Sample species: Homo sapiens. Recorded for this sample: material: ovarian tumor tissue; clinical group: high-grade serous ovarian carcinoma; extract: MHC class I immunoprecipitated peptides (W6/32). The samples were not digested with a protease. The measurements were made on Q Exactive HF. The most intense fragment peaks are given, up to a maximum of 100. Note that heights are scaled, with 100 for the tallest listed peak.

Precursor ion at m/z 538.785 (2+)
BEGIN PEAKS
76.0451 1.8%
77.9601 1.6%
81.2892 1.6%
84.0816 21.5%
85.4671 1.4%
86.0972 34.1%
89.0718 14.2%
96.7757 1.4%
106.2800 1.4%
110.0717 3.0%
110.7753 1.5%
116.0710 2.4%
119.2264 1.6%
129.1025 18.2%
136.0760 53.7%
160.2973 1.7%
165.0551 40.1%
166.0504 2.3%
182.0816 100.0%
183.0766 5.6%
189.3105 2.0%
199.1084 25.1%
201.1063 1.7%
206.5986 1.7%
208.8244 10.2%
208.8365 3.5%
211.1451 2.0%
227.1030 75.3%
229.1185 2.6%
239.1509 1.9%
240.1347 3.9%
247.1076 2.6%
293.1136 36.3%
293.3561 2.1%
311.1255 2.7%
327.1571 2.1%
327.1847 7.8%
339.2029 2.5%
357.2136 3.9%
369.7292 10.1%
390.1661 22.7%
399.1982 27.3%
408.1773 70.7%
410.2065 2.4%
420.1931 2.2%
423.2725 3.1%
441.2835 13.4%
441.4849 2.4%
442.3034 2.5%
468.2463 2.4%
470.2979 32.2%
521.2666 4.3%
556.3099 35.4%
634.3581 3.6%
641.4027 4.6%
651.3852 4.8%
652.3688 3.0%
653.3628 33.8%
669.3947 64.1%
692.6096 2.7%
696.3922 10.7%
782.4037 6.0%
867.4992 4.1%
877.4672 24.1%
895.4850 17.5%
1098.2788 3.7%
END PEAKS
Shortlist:
  AQKIDLPEY 99%
Modifications: none
Calculated mass: 1075.5550 Da
Intensity explained: 73%
Backbone bonds with an ion: 6 of 8
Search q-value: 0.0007
Protein: Inosine triphosphate pyrophosphatase (ITPA, Q9BY32)
Residues: 37-45
Fragment matches: y(1) = 182.0816, int(PE) = 227.1030, y(3) = 408.1773, b(6) = 669.3947, imm Y = 136.0760, y(2)-H2O = 293.1136, b(5) = 556.3099, imm L/I = 86.0972, int(KIDL) = 470.2979, int(PE-CO) = 199.1084, y(7) = 877.4672, y(3)-H2O = 390.1661, imm K-NH3 = 84.0816, b(8) = 895.4850, b(4) = 441.2835, b(2)-NH3 = 183.0766, b(6)-H2O = 651.3852, a(6) = 641.4027, y(4) = 521.2666, a(8) = 867.4992, int(KID) = 357.2136, b(4)-H2O = 423.2725, b(6)-NH3 = 652.3688, y(2) = 311.1255, int(ID) = 229.1185, int(LP) = 211.1451